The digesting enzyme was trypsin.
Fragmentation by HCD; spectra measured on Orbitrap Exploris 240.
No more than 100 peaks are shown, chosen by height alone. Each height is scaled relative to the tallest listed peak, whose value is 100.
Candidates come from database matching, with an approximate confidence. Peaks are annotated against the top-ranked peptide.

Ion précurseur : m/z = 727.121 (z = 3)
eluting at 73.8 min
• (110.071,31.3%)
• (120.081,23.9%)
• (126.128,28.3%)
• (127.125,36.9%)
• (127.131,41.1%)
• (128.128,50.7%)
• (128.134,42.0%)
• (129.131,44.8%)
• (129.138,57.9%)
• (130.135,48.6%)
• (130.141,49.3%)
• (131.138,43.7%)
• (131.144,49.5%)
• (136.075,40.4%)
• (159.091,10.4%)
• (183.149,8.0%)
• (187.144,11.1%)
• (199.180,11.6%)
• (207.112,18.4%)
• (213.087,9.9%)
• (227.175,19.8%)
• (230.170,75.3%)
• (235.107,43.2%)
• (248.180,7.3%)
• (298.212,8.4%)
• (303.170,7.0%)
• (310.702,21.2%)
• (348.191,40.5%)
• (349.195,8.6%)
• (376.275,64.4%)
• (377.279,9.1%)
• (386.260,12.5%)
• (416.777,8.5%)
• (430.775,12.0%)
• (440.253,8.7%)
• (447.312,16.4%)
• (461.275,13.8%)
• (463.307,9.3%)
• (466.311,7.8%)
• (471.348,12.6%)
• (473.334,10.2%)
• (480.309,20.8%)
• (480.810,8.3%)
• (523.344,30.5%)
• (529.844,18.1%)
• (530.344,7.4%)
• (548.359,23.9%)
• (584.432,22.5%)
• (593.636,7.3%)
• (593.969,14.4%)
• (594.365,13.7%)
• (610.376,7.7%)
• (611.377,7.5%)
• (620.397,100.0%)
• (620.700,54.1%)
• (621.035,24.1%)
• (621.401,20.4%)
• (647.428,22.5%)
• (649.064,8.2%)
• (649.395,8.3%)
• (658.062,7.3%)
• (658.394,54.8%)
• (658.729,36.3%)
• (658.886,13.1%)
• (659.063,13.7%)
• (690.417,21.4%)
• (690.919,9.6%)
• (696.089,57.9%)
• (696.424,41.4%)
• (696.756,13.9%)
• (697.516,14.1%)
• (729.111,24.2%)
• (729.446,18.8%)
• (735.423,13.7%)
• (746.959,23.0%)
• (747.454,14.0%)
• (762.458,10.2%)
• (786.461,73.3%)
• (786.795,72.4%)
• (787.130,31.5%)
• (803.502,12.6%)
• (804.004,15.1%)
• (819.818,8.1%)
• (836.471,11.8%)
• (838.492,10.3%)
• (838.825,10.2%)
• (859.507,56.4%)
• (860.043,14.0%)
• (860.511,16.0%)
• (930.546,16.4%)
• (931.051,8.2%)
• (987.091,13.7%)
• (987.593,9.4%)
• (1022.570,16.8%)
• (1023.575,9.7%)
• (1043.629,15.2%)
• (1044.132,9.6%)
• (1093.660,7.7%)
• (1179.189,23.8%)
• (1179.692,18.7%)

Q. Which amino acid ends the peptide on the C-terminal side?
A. The residue is lysine (K).

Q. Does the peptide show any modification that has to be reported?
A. Yes. Modification list: a TMT 6/10/11-plex tag on K8 and a TMT 6/10/11-plex tag on K15.

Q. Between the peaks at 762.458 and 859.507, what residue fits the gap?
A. With a residue mass of 97.053, proline (P) matches the gap of 97.049.

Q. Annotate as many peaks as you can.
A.
tag ion	230.170
y_1	376.275
reporter ion	129.138
y_6	859.507
reporter ion	128.128
reporter ion	131.144
reporter ion	130.141
reporter ion	130.135
reporter ion	129.131
reporter ion	131.138
b_2	235.107
reporter ion	128.134
reporter ion	127.131
b_3	348.191
immonium Y	136.075
reporter ion	127.125
reporter ion	126.128
y_3	548.359
y_9++	746.959
int(LLK(+229.16))	584.432
y_4	647.428
y_8++	690.417
a_2	207.112
y_7	1022.570
y_2	447.312
y_6 isotope	860.511
y_10++ isotope	804.004
int(LLLK(+229.16))	697.516
y_9++ isotope	747.454
y_11++	860.043
b_4	461.275
y_10++	803.502
y_5	762.458
y_7 isotope	1023.575
y_8++ isotope	690.919
y_1 isotope	377.279
b_3 isotope	349.195
int(ALL)	298.212

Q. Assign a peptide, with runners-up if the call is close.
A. YALLLLLK(+229.16)YPDVTAK(+229.16), secure

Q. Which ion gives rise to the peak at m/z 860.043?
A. m/z 860.043 represents y_11++, namely the last 11 residues (LLLKYPDVTAK), charge 2+.

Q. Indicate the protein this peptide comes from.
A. Cytochrome P450 2C29 (Cyp2c29, Q64458), residues 308 to 322.